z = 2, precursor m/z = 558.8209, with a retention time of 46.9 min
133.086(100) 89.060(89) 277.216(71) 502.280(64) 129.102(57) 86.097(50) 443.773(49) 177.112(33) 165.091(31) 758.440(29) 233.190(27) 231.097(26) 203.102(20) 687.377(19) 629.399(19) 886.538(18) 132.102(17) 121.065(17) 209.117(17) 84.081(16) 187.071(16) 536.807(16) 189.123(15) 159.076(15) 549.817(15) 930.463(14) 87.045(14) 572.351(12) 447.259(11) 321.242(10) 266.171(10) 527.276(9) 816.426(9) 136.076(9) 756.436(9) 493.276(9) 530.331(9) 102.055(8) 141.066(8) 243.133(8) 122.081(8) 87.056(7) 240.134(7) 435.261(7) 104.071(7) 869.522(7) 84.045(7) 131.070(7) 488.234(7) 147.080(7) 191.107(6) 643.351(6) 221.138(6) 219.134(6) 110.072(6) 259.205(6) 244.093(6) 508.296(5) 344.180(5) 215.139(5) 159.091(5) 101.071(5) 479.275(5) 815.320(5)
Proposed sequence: TEKEVERIL
Est. probability: 90%
Runners-up: none
PTMs: none
Precursor error: +7.7 ppm
Intensity explained: 28%
Protein: Non-structural maintenance of chromosomes element 4 homolog A (NSMCE4A, Q9NXX6)
Location: 263-271
What each peak is: immonium E-H2O at 84.045 | immonium K-NH3 at 84.081 | immonium L/I at 86.097 | immonium E at 102.055 | y(1) at 132.102 | a(2) at 203.102 | b(2) at 231.097 | y(7)-NH3++ at 435.261 | y(7)++ at 443.773 | b(4) at 488.234 | b(8)++ at 493.276 | y(8)++ at 508.296 | y(4) at 530.331 | prec-H2O++ at 549.817 | y(5) at 629.399 | y(6) at 758.440 | y(7)-NH3 at 869.522 | y(7) at 886.538

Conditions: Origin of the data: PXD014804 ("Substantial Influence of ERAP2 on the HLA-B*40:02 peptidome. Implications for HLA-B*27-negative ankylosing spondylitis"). The sample was sourced from Homo sapiens. The study asks how the aminopeptidase ERAP2 shapes the peptide repertoire presented by HLA-B*40:02, an MHC class I allele linked to ankylosing spondylitis. HLA-B*40:02-bound peptides from wild-type and CRISPR ERAP2-knockout C1R-B*40:02 transfectant cells were compared by label-free quantitative LC-MS/MS, with three independent preparations per cell line. The sample: strain: HMy2.C1R transfected with HLA-B*40:02; material: B lymphoblastoid cells; extract: HLA class I-bound peptides (W6/32 immunoaffinity, acid elution). Data were acquired on peptides that had not been treated with a protease. Fragmentation was carried out by HCD, with Q Exactive as the instrument.